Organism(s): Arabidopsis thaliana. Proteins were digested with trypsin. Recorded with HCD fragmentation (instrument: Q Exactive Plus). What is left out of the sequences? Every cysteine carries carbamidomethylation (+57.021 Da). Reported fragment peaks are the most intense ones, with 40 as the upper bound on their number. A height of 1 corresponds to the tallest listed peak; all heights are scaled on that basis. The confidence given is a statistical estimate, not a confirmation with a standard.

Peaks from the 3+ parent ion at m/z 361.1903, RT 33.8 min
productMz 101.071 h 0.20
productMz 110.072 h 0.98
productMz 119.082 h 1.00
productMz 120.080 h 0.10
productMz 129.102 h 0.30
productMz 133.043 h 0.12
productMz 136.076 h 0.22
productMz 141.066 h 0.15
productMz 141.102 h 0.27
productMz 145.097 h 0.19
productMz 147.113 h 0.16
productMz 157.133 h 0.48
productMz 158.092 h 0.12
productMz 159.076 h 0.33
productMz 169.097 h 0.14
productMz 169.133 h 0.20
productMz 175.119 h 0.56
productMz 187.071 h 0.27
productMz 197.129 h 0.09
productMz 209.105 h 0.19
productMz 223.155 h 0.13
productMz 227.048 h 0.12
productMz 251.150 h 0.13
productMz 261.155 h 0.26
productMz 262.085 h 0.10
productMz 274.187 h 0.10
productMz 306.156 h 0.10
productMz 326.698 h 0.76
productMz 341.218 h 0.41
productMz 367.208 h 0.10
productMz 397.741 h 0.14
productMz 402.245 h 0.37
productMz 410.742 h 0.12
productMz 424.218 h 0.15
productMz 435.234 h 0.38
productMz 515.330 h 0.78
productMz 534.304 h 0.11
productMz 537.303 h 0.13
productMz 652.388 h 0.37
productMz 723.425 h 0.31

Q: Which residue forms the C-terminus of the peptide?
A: That is arginine (R).

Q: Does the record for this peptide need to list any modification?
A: No.

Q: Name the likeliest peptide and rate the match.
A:
#1 TCPAHLQVR: 0.99

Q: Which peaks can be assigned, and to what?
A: Imm-Q at 101.071; Imm-H at 110.072; Imm-C(cam) at 133.043; int. PA-28 at 141.102; y1-17 at 158.092; int. PA at 169.097; y1 at 175.119; int. AH at 209.105; int. HL-28 at 223.155; int. HL at 251.150; b2 at 262.085; y2 at 274.187; int. PAH at 306.156; y5^2 at 326.698; int. LQV at 341.218; y3 at 402.245; y7^2 at 410.742; y4 at 515.330; y5 at 652.388; y6 at 723.425